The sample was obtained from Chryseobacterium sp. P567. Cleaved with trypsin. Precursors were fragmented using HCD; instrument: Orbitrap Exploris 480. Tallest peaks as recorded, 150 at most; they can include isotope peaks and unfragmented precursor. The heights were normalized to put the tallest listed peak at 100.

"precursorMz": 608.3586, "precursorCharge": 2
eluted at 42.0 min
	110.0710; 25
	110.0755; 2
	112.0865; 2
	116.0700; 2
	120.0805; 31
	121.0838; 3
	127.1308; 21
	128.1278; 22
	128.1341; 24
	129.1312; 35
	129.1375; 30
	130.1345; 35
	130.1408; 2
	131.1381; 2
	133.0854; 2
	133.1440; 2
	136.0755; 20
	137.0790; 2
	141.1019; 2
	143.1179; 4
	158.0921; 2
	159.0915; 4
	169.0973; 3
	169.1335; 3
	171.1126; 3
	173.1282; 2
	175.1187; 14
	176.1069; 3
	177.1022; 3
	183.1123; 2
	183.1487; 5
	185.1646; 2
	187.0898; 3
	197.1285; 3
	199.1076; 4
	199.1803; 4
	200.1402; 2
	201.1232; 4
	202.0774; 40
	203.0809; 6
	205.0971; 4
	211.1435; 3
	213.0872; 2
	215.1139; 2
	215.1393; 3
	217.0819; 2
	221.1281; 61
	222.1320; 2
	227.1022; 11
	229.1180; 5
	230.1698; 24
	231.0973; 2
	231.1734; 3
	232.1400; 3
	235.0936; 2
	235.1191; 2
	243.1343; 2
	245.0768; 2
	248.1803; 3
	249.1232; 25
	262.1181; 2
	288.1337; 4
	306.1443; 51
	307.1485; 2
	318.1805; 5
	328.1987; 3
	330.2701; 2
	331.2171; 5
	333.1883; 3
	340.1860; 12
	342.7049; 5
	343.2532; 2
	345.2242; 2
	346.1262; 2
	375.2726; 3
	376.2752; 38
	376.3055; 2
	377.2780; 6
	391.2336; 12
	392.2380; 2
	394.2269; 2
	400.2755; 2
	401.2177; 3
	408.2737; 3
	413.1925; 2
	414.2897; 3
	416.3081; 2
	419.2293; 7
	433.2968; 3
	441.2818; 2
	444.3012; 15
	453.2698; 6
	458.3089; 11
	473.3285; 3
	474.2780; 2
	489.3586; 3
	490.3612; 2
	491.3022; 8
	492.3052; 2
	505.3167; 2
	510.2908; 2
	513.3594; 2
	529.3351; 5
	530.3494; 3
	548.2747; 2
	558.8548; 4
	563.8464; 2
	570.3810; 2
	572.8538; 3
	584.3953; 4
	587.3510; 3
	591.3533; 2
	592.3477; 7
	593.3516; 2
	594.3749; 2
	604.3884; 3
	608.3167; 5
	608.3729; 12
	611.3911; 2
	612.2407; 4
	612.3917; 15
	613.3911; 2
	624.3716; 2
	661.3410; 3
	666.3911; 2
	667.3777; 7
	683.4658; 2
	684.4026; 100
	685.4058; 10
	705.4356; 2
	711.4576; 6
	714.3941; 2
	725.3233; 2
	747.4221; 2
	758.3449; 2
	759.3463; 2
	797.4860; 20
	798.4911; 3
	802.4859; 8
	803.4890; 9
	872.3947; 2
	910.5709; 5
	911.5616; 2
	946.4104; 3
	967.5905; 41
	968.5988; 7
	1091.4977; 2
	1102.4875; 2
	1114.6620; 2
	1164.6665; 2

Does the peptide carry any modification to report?
No, nothing to report.

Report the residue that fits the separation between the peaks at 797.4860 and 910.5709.
Observed 113.0849, residue mass 113.0841, matched to leucine or isoleucine (L/I).

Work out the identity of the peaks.
175.1187 y1, 232.1400 y2, 345.2242 y3, 458.3089 y4, 587.3510 y5, 684.4026 y6, 342.7049 y6++, 797.4860 y7, 910.5709 y8, 967.5905 y9, 1114.6620 y10, 249.1232 b2, 306.1443 b3, 419.2293 b4, 158.0921 y1-NH3, 215.1139 y2-NH3, 328.1987 y3-NH3, 441.2818 y4-NH3, 666.3911 y6-H2O, 667.3777 y6-NH3, 288.1337 b3-H2O, 401.2177 b4-H2O, 221.1281 a2, 391.2336 a4, 143.1179 internal GL-CO, 171.1126 internal GL, 177.1022 internal FG-CO, 183.1487 internal IP-CO, 199.1076 internal PE-CO, 205.0971 internal FG, 211.1435 internal IP, 215.1393 internal EL-CO, 227.1022 internal PE, 243.1343 internal EL, 318.1805 internal FGL, 340.1860 internal IPE, 453.2698 internal LIPE, 510.2908 internal PELLG, 112.0865 imm(R-NH3), 120.0805 imm(F), 127.1308 reporter, 128.1278 reporter, 128.1341 reporter, 129.1312 reporter, 129.1375 reporter, 130.1345 reporter, 130.1408 reporter, 131.1381 reporter, 121.0838 imm(F) 13C, 222.1320 a2 13C, 307.1485 b3 13C, 392.2380 a4 13C, 685.4058 y6 13C, 798.4911 y7 13C, 968.5988 y9 13C

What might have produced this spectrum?
#1 TFGLIPELLGR: confident, 99%

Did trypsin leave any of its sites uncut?
The peptide contains none.

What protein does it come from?
ATP-dependent Clp protease ATP-binding subunit ClpX (clpX, A0A411DSL8, Chryseobacterium indologenes), residues 288 to 298.